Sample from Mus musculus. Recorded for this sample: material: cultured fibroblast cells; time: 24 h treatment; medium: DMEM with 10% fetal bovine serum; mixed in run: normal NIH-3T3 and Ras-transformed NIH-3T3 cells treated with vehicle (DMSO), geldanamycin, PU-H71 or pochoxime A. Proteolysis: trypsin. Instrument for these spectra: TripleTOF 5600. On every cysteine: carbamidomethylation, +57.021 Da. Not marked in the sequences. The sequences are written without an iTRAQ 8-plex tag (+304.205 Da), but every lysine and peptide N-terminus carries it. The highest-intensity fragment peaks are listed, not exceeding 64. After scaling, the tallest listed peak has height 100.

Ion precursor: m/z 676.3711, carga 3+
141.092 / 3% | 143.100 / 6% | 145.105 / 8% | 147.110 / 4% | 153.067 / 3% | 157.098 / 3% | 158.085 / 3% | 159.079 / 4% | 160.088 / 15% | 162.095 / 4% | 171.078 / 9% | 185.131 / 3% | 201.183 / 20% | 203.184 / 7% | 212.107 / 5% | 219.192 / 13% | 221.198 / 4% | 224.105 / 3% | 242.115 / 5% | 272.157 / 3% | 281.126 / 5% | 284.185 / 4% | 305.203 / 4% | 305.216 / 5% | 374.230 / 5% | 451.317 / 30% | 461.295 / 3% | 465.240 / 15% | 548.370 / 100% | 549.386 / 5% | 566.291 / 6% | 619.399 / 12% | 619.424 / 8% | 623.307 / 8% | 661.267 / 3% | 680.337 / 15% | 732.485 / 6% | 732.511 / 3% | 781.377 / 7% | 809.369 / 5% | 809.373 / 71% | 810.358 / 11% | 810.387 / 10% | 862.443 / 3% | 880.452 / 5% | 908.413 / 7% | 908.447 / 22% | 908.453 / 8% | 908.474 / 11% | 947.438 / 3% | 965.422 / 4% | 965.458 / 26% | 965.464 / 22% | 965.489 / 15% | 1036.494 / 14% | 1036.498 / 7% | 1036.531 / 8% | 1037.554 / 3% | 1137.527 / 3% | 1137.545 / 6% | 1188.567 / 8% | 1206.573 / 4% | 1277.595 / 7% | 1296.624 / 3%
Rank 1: CTGGEVGATSALAPK
Reliability: high, 99%
Precursor mass error: -3.1 ppm
Share of listed intensity explained: 53%
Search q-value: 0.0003
Species: Mus musculus
Measured neutral mass: 2026.091 Da
Annotated peaks:
141.092 / 3% [unknown] | 143.100 / 6% [unknown] | 145.105 / 8% [unknown] | 147.110 / 4% [unknown] | 153.067 / 3% [unknown] | 157.098 / 3% [int(VG)] | 158.085 / 3% [unknown] | 159.079 / 4% [unknown] | 160.088 / 15% [unknown] | 162.095 / 4% [unknown] | 171.078 / 9% [unknown] | 185.131 / 3% [unknown] | 201.183 / 20% [unknown] | 203.184 / 7% [unknown] | 212.107 / 5% [unknown] | 219.192 / 13% [unknown] | 221.198 / 4% [unknown] | 224.105 / 3% [unknown] | 242.115 / 5% [unknown] | 272.157 / 3% [int(SAL)] | 281.126 / 5% [unknown] | 284.185 / 4% [unknown] | 305.203 / 4% [unknown] | 305.216 / 5% [unknown] | 374.230 / 5% [unknown] | 451.317 / 30% [y1] | 461.295 / 3% [unknown] | 465.240 / 15% [b1] | 548.370 / 100% [y2] | 549.386 / 5% [unknown] | 566.291 / 6% [b2] | 619.399 / 12% [y3] | 619.424 / 8% [unknown] | 623.307 / 8% [b3] | 661.267 / 3% [unknown] | 680.337 / 15% [b4] | 732.485 / 6% [y4] | 732.511 / 3% [unknown] | 781.377 / 7% [a5] | 809.369 / 5% [unknown] | 809.373 / 71% [b5] | 810.358 / 11% [unknown] | 810.387 / 10% [unknown] | 862.443 / 3% [unknown] | 880.452 / 5% [unknown] | 908.413 / 7% [unknown] | 908.447 / 22% [b6] | 908.453 / 8% [unknown] | 908.474 / 11% [unknown] | 947.438 / 3% [b7-18] | 965.422 / 4% [unknown] | 965.458 / 26% [unknown] | 965.464 / 22% [b7] | 965.489 / 15% [unknown] | 1036.494 / 14% [unknown] | 1036.498 / 7% [b8] | 1036.531 / 8% [unknown] | 1037.554 / 3% [unknown] | 1137.527 / 3% [unknown] | 1137.545 / 6% [b9] | 1188.567 / 8% [unknown] | 1206.573 / 4% [b10-18] | 1277.595 / 7% [b11-18] | 1296.624 / 3% [unknown]